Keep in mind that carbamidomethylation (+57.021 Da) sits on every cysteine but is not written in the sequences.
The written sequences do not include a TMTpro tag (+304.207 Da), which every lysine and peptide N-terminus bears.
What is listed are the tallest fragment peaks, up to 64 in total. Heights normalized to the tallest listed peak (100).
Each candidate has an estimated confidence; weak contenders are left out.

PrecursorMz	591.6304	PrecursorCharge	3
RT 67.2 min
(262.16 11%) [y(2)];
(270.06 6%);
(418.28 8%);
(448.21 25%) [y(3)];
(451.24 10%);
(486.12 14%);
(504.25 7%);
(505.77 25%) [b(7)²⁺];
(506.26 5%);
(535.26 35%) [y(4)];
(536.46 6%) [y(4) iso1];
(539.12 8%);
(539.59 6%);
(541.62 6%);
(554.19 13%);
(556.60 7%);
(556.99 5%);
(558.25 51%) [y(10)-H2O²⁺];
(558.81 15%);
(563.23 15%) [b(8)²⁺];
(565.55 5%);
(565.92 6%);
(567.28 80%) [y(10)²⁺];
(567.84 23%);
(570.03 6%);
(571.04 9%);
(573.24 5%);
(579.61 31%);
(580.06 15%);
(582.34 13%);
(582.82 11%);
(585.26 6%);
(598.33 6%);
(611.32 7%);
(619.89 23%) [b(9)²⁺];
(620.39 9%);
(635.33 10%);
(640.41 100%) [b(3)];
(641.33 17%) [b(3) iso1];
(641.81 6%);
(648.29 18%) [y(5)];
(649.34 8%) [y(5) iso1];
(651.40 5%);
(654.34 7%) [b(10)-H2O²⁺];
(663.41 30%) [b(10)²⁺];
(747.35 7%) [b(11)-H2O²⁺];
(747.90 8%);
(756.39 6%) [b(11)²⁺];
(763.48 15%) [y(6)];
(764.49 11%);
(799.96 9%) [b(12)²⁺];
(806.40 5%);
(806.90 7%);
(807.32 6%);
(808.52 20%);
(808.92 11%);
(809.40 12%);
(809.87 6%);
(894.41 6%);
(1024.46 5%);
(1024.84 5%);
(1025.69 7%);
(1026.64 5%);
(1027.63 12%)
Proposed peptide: AYTPGDTDLSWSR
Conf.: confident
Modifications: only the fixed ones; Molecular formula: C72[13C]7H118N18[15N]2O26; Calculated monoisotopic mass: 1771.8702 Da; Error: -0.4 ppm; Cleavages seen: 7 of 12; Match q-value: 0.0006; Protein's organism: Streptomyces formicae; Residues whose order the peaks leave open: A1-T3, P4-T7

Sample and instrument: Sample source (organism): Streptomyces formicae. Sample conditions: material: whole-cell biomass; medium: SFM agar; time: 5 days growth. Peptides were generated by digestion with trypsin. Mass spectrometer: Orbitrap Eclipse. Fragmentation method: CID. Fragment masses are of low resolution, good to about 0.5 m/z.